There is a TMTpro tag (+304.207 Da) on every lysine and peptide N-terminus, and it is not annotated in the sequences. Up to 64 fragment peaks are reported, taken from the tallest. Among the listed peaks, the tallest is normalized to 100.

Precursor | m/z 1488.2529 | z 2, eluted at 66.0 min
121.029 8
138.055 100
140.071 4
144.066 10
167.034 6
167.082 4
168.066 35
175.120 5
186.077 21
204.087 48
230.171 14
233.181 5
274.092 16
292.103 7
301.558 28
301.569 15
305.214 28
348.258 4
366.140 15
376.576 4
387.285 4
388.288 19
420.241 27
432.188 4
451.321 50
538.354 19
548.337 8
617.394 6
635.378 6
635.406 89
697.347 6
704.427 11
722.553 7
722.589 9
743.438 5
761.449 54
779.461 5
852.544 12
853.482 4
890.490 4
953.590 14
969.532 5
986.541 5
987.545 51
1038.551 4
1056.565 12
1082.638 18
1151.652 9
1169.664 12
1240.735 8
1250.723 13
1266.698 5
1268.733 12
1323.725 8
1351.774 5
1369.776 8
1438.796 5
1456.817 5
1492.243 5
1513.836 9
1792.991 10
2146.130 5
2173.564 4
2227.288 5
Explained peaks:
  451.32 y1
  538.35 y2
  635.41 y3
  420.24 b1
  852.54 b2
  953.59 b3
  1082.64 b4
  1169.66 b5
  1268.73 b6
  1369.78 b7
  1456.82 b8
  1513.84 b9
  617.39 y3-H2O
  704.43 y4-H3PO4
  761.45 y5-H3PO4
  890.49 y6-H3PO4
  987.55 y7-H3PO4
  1151.65 b5-H2O
  1250.72 b6-H2O
  1351.77 b7-H2O
  1438.80 b8-H2O
  853.48 b11-H2O^2
  1792.99 b12-H3PO4
  1038.55 b15-H3PO4^2
  1240.74 a6
  305.21 intact tag
Hits:
1) DKTESVTSGPLS(ph)PEGS(ph)PSK [firm, 98%]
Chemical formula: C103[13C]21H208N24[15N]6O48P2; Mass error: +5.2 ppm; Backbone bonds with an ion: 12 of 18; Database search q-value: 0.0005; Precursor neutral mass: 2974.491 Da

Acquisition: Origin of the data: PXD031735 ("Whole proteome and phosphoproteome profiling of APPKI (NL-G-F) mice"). In terms of species, the sample is from Mus musculus. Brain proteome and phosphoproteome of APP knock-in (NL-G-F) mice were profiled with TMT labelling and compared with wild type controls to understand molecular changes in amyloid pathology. Recorded for this sample: material: brain. Enzyme: trypsin. The instrument in this experiment was Q Exactive HF; ions were fragmented by HCD.